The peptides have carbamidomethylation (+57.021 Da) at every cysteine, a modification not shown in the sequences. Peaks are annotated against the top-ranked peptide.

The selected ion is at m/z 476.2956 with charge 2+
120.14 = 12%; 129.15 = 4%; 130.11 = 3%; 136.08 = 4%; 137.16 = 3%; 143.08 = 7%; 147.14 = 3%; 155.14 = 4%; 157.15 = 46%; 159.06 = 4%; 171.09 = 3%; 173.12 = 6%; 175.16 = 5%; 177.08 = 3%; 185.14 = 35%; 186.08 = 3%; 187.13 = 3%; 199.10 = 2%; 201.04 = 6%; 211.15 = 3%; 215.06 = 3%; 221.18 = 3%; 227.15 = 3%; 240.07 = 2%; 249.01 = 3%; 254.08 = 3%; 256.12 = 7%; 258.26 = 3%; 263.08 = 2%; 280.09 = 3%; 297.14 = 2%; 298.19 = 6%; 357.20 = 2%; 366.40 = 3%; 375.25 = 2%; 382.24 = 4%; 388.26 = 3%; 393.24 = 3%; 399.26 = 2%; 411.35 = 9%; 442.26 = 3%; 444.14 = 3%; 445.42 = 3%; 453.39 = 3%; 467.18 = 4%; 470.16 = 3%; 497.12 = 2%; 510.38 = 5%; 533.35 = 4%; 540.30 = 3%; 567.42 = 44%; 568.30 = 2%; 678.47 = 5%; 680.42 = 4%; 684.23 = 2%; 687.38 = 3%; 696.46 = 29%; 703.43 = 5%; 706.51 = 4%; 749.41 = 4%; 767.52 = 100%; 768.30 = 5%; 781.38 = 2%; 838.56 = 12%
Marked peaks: 767.52 [y7+]; 157.15 [a2+]; 567.42 [y5+]; 185.14 [y1+ or b2+]; 696.46 [y6+]; 411.35 [y3+]; 256.12 [b3+]; 298.19 [y2+]; 678.47 [y6-H2O+]; 510.38 [y4+]; 442.26 [b5+]; 568.30 [y5+ M+1]
Putative peptide: ALAEGVLLR(+10)
Probability correct: 99%
Molecular formula: C36[13C]6H76N8[15N]4O12
Protein match: Glutathione synthetase (GSS, P48637)
Protein's organism: Homo sapiens
Order taken from the database: A1-L2, L8-R9

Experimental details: The sample analysed here came from Homo sapiens. Conditions of this sample: strain: HEK293 Flp-In T-REx; material: whole cell lysate; medium: SILAC DMEM high glucose with 10% dialyzed FBS; time: 72 h after siRNA transfection; silac mix: TRABD siRNA versus non-targeting siRNA. Digested with trypsin. MS2 spectra: HCD, acquired on Orbitrap Ascend. Fragment tolerance: 0.5 m/z.